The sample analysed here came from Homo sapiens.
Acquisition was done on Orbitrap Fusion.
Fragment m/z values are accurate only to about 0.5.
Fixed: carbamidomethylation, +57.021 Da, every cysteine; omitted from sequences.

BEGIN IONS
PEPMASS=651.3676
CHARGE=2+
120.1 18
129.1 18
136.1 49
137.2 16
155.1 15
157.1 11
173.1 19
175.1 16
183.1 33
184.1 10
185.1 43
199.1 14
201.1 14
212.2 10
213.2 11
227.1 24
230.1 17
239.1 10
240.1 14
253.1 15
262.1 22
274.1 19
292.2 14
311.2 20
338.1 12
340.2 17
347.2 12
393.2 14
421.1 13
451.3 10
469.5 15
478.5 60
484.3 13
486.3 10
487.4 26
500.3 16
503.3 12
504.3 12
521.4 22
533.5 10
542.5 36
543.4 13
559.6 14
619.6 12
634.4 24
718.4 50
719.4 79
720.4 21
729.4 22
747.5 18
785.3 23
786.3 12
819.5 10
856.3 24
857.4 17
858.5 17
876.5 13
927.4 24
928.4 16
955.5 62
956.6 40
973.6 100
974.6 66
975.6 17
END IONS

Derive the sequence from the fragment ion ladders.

A precursor at m/z 651.3676 with charge 2+ means a neutral mass of 1300.721 Da.

y ladder, read from the C-terminal end, beginning with water plus a proton (19.018):
y 155.1: +136.1 = a gap that this step does not resolve
y 292.2: +137.1 = H
y 393.2: +101.0 = T
y 521.4: +128.2 = K/Q
y 634.4: +113.0 = L/I
y 747.5: +113.1 = L/I
y 876.5: +129.0 = E
y 973.6: +97.1 = P
Last y ion to whole peptide (MH+): 328.1 = a gap that this step does not resolve

That gives [328.1 Da]PELL(K/Q)TH[136.1 Da]; these steps do not settle the rest. L is written for L/I.

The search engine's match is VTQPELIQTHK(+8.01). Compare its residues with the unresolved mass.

The gap of 328.1 is VTQ, calculated 328.175.
The gap of 136.1 is K(+8.01), calculated 136.109.
Calculated mass 1300.723 Da; observed 1300.721 Da.

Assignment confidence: 99%
Peak annotations: 155.1 is y1; 173.1 is a2; 183.1 is b2-H2O; 201.1 is b2; 274.1 is y2-H2O; 292.2 is y2; 311.2 is b3-H2O; 393.2 is y3; 487.4 is y8(2+); 503.3 is y4-H2O; 504.3 is y4-NH3; 521.4 is y4; 634.4 is y5; 747.5 is y6; 876.5 is y7; 973.6 is y8; 974.6 is y8 iso1